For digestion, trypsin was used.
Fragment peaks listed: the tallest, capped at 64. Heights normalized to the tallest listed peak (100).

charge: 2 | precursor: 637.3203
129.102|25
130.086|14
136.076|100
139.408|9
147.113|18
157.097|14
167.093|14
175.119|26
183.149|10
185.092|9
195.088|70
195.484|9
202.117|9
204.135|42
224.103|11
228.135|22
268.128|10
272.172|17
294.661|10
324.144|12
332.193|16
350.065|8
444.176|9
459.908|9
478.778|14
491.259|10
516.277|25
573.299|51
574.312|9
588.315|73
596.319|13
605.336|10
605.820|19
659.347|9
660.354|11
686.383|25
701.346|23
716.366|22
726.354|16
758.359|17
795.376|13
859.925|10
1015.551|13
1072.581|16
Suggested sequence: HGFM(ox)VLGPSGAGK
Reliability: firm
Also possible: -
Theoretical neutral mass: 1272.6285 Da | Precursor error: -1.9 ppm | Matched intensity: 43% | Cleavages seen: 7 of 12 | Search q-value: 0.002 | From protein: Dynein (PTSG_09935, F2UNK1) | Taxon: Salpingoeca rosetta | Neutral mass: 1272.626 Da | Order taken from the database: H1-G2, F3-V5, P8-S9, G10-A11
Peak identities: 129.102: y1-H2O, 130.086: y1-NH3, 147.113: y1, 167.093: a2, 195.088: b2, 204.135: y2, 324.144: b3-H2O, 332.193: y4, 516.277: y6, 573.299: y7, 686.383: y8, 701.346: b6, 758.359: b7, 1015.551: y11-CH4SO, 1072.581: y12-CH4SO